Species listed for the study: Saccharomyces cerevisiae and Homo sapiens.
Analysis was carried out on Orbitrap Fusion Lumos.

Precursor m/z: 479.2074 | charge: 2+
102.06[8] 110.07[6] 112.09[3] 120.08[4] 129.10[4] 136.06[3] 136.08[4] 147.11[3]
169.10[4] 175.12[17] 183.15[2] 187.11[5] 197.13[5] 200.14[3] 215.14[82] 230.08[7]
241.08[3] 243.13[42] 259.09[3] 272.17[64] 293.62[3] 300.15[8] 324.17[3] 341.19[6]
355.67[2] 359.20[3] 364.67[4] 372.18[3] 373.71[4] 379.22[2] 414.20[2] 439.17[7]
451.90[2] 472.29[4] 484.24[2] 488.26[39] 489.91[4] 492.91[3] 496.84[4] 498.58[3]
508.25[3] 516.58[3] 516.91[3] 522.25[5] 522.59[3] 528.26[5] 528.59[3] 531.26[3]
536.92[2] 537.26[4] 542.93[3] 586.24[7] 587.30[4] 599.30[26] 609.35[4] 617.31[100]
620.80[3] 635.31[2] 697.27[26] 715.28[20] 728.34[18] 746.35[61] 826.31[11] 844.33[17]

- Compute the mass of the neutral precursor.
  956.400 Da, obtained as 2 × (m/z − 1.00728).

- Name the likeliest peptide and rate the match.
  * LEEFS[Phospho]PR (99%)

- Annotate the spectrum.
  imm E 102.06
imm R-NH3 112.09
imm F 120.08
y(1) 175.12
a(2) 215.14
internal EE-H2O 241.08
b(2) 243.13
internal EE 259.09
y(2) 272.17
y(4)^2 293.62
y(3)-H3PO4 341.19
b(3) 372.18
y(3) 439.17
y(4)-H3PO4 488.26
y(4) 586.24
y(5)-H3PO4 617.31
y(5)-H2O 697.27
y(5) 715.28
y(6)-H3PO4 746.35
y(6)-H2O 826.31
y(6) 844.33